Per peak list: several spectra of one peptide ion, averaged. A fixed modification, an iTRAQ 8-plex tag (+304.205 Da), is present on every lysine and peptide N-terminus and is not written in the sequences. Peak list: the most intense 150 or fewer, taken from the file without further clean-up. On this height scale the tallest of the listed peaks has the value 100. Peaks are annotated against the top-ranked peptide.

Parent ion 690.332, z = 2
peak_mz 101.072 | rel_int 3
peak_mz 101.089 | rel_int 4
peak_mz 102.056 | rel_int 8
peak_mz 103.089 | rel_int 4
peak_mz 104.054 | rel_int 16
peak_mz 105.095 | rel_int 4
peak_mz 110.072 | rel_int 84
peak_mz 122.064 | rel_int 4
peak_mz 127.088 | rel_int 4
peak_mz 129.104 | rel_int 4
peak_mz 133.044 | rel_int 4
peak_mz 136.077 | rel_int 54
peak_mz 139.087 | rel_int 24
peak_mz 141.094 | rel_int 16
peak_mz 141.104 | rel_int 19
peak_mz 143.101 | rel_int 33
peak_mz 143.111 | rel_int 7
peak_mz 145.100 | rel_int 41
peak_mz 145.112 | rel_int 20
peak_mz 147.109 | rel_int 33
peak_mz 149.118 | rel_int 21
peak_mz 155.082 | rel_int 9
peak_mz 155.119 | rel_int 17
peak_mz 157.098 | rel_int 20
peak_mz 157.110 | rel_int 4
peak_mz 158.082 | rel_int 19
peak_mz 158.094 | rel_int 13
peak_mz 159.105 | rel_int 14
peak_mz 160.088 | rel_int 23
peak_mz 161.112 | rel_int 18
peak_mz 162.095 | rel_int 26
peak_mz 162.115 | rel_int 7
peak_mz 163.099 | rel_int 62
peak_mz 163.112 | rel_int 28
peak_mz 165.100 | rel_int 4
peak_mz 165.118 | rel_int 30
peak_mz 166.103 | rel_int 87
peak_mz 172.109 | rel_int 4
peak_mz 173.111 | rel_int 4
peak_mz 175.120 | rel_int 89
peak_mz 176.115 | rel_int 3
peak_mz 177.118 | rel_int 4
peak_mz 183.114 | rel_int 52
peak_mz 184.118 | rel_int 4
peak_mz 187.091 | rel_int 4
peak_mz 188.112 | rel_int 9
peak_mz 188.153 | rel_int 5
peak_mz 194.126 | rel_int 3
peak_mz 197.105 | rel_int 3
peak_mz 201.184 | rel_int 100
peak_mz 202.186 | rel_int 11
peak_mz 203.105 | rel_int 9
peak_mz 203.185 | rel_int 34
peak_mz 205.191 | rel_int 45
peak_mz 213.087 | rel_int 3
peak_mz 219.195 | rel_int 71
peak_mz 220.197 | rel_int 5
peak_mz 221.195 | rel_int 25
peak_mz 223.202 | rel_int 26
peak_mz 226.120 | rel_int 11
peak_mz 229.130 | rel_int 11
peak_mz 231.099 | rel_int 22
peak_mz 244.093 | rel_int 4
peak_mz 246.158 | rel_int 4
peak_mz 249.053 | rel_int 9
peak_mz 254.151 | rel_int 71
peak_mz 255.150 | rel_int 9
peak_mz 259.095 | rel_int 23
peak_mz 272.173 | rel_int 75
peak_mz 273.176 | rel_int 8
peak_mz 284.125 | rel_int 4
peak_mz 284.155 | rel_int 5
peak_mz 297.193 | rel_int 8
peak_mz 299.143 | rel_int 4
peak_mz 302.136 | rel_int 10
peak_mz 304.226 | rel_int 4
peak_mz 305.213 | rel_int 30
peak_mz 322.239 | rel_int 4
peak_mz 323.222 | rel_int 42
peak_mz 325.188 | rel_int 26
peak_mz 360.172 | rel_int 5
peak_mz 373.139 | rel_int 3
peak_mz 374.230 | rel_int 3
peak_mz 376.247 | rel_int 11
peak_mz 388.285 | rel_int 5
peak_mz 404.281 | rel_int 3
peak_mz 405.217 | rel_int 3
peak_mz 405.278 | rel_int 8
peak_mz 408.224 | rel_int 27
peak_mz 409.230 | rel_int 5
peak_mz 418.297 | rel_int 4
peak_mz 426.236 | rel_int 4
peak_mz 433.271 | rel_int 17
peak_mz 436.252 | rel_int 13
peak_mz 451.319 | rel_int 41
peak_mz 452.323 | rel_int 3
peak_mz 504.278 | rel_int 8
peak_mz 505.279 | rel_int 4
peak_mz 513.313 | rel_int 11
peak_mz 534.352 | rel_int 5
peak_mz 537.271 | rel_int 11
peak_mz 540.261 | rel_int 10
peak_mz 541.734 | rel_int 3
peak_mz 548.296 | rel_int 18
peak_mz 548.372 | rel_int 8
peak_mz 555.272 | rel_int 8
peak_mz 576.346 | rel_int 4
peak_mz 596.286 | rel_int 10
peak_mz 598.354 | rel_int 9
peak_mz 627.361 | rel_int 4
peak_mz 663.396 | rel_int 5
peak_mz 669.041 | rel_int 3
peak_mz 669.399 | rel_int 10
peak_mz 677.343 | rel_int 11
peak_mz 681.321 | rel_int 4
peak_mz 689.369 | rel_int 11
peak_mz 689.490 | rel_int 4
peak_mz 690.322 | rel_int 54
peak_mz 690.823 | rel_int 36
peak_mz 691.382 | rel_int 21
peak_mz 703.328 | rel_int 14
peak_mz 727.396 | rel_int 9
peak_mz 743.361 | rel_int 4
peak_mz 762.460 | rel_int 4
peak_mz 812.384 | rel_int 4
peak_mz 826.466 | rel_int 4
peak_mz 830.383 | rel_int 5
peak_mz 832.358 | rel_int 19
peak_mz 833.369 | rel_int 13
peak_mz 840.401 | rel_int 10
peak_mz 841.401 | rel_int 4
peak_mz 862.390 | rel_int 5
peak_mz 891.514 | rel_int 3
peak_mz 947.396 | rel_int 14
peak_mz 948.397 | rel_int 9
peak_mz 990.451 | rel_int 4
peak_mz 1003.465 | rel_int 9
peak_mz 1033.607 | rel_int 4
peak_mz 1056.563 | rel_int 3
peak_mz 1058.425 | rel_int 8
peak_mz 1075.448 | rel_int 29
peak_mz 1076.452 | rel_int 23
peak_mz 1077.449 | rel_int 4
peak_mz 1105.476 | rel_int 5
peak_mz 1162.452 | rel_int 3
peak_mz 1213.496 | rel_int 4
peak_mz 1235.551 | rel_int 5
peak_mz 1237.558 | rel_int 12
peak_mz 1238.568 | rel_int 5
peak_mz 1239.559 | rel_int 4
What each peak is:
y(1)	175.120
immonium Y	136.077
intact tag	305.213
y(6)	832.358
b(2)	548.296
b(1)	433.271
immonium M	104.054
y(5)	703.328
y(7)	947.396
y(1)-NH3	158.094
y(6) 13C	833.369
b(3)	677.343
y(2)-NH3	229.130
y(4)	540.261
b(4)	840.401
y(7) 13C	948.397
b(5)	1003.465
a(1)	405.278
immonium E	102.056
y(3)-NH3	360.172
y(1)-H2O	157.110
b(4) 13C	841.401
prec-H2O(2+)	681.321
y(2)	246.158
immonium Q	101.072
Likeliest peptide: QDEYYMAR - firm
Modified residues: only the fixed ones
Elemental formula: C53[13C]7H90N15[15N]O19S
Calculated monoisotopic mass: 1378.6494 Da
Protein match: Riboflavin biosynthesis protein RibD (ribD, P25539)
Residues: 2-9

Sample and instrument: Taxonomy: Escherichia coli. Fragmentation was done with HCD.